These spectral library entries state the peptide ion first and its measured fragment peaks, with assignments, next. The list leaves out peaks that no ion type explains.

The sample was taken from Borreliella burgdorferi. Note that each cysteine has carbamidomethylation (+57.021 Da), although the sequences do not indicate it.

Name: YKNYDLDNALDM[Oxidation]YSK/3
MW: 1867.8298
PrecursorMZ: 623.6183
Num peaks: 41
129.102 84 y1-H2O
130.087 15 y1-NH3
136.076 90 immonium Y
147.113 18 y1
201.123 17 internal-DL-CO
229.119 15 internal-DL
230.077 14 internal-DN
234.145 40 y2
250.119 16 internal-NY-CO
263.070 29 internal-DM[Oxidation]
275.140 12 b2-NH3
278.115 15 internal-NY
292.166 23 b2
301.115 9 internal-DNA
376.153 16 internal-LDM[Oxidation]
393.142 17 internal-NYD
397.209 33 y3
406.210 14 b3
426.133 8 internal-DM[Oxidation]Y
480.247 27 y4-CH4SO
521.237 11 internal-KNYD
544.245 30 y4
569.273 14 b4
595.274 68 y5-CH4SO
641.265 8 y5-H2O
659.272 100 y5
667.271 8 b5-NH3
684.299 34 b5
708.359 67 y6-CH4SO
772.356 64 y6
779.390 10 y7-CH4SO
797.383 11 b6
843.398 25 y7
853.388 10 y14++
893.438 12 y8-CH4SO
912.411 39 b7
957.432 10 y8
1008.453 14 b8-H2O
1026.454 12 b8
1055.430 10 y9-NH3
1097.489 11 b9
Chance of being right: 99%